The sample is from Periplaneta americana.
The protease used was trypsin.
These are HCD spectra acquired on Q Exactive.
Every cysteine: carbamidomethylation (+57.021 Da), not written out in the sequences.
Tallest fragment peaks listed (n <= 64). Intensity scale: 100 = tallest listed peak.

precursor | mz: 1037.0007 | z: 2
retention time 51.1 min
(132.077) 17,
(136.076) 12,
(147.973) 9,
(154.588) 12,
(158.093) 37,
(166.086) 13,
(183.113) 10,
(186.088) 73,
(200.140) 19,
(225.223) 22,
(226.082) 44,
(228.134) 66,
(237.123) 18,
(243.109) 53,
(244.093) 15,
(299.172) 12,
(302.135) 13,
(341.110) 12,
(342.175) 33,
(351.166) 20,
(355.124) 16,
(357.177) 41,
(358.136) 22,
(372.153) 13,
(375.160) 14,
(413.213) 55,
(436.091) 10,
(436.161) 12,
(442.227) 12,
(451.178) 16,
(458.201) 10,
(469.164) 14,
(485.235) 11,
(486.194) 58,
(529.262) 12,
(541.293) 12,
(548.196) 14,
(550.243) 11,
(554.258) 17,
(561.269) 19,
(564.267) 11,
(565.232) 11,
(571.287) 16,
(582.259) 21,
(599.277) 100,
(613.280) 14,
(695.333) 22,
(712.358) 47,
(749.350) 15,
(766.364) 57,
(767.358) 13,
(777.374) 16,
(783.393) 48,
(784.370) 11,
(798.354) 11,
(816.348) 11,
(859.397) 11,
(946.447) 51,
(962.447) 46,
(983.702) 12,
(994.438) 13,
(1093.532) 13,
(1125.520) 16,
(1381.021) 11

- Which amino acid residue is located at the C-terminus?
  F (phenylalanine).

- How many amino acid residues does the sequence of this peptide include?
  Residues: 18.

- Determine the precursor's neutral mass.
  Neutral mass = 2 × (m/z − 1.00728) = 2071.987 Da.

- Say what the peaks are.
  136.076 Imm-Y, 158.093 NA-CO internal, 166.086 y1+, 186.088 NA internal, 200.140 NL-CO internal, 226.082 b2-NH3+, 228.134 NL internal, 237.123 y2+, 243.109 b2+, 244.093 QD internal, 299.172 LNA internal, 302.135 SDV internal, 341.110 b3-NH3+, 342.175 NLN internal, 351.166 y3+, 357.177 DQL internal, 358.136 b3+, 372.153 QDQ internal, 413.213 NLNA internal, 442.227 DVNL internal, 458.201 a4+, 469.164 b4-NH3+, 485.235 QDQL internal, 486.194 b4+, 561.269 y5-NH3+, 599.277 b5+, 695.333 b6-NH3+, 712.358 b6+, 766.364 b7-NH3+, 783.393 b7+, 962.447 y9-H2O+, 1093.532 b9+

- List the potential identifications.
  NQDQLLAYFTSDVNLNAF (near certain, 99%)